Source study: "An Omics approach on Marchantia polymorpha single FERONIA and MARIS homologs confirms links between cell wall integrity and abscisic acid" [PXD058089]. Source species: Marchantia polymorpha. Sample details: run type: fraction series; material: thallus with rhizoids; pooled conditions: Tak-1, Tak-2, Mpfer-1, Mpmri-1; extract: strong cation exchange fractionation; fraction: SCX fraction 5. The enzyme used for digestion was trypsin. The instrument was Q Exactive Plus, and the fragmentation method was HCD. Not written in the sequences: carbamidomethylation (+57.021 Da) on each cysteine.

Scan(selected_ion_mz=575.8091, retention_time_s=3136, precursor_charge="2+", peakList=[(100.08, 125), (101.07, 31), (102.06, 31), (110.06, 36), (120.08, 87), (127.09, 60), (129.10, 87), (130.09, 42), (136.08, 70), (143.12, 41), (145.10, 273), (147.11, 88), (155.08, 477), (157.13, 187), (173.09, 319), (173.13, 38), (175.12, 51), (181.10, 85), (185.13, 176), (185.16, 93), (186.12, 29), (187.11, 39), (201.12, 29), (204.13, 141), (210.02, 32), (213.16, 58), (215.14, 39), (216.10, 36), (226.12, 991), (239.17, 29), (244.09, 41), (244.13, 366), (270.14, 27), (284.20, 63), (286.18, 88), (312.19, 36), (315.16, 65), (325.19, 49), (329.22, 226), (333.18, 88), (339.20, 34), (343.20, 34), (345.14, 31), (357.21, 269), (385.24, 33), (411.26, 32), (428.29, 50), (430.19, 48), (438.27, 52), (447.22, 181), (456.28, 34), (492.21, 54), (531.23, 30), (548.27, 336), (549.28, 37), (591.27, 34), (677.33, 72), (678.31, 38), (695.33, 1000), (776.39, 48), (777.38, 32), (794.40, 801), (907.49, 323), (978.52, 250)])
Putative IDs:
#1 ATALVFTNEGK: 0.99
Elemental formula: C51H83N13O17
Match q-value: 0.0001
Order taken from the database: A1-T2
Assignments:
mz,ion
102.06,Imm-E
120.08,Imm-F
129.10,y1-H2O
130.09,y1-NH3
145.10,a2
147.11,y1
155.08,b2-H2O
157.13,internal-AL-CO
173.09,b2
185.13,internal-AL
185.16,internal-LV-CO
186.12,y2-H2O
187.11,y2-NH3
204.13,y2
213.16,internal-LV
216.10,internal-TN
226.12,b3-H2O
244.09,internal-NE
244.13,b3
284.20,internal-ALV
286.18,internal-TAL
315.16,y3-H2O
329.22,a4
333.18,y3
339.20,b4-H2O
357.21,b4
385.24,internal-TALV
428.29,a5
430.19,y4-NH3
438.27,b5-H2O
447.22,y4
456.28,b5
492.21,internal-FTNE
548.27,y5
677.33,y6-H2O
678.31,y6-NH3
695.33,y6
776.39,y7-H2O
777.38,y7-NH3
794.40,y7
907.49,y8
978.52,y9